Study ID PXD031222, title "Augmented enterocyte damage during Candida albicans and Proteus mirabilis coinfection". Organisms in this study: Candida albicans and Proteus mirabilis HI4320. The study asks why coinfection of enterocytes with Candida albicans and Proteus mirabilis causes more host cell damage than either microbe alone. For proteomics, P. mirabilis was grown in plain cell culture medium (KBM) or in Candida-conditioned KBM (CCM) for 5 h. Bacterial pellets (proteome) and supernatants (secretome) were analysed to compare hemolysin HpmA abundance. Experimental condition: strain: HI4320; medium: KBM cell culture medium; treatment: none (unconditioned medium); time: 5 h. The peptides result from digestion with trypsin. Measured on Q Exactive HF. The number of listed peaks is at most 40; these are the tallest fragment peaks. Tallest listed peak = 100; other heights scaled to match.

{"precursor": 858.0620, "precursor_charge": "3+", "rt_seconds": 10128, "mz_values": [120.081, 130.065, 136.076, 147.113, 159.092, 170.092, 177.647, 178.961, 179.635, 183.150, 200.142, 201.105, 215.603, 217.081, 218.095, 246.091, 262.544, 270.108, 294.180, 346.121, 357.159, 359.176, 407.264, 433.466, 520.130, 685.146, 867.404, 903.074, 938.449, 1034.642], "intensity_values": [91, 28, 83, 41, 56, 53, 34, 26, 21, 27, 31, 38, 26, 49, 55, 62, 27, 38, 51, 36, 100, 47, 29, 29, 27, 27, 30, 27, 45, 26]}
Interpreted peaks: y1 +K = 147.113, y2 +F = 294.180, y3 +L = 407.264, y7 = 867.404, y8 +A = 938.449, b2 +NM = 246.091, b3 +L = 359.176, a2 = 218.095, internal-DT = 217.081, internal-PGD = 270.108, internal-DTE = 346.121, internal-PMQ = 357.159, Imm-F = 120.081, Imm-Y = 136.076, Imm-W = 159.092
Suggested sequence: NMLPMQPGDVYTTWADTEDLFK
Certainty: 90%
Alternative assignments: none in contention
Modified residues: none; Theoretical neutral mass: 2571.1662 Da; Error: -0.8 ppm; Cleavages seen: 7 of 21; Species: Proteus mirabilis; Precursor neutral mass: 2571.164 Da; Order not fixed by the main ion series: N1-M2, P4-W14, D16-D19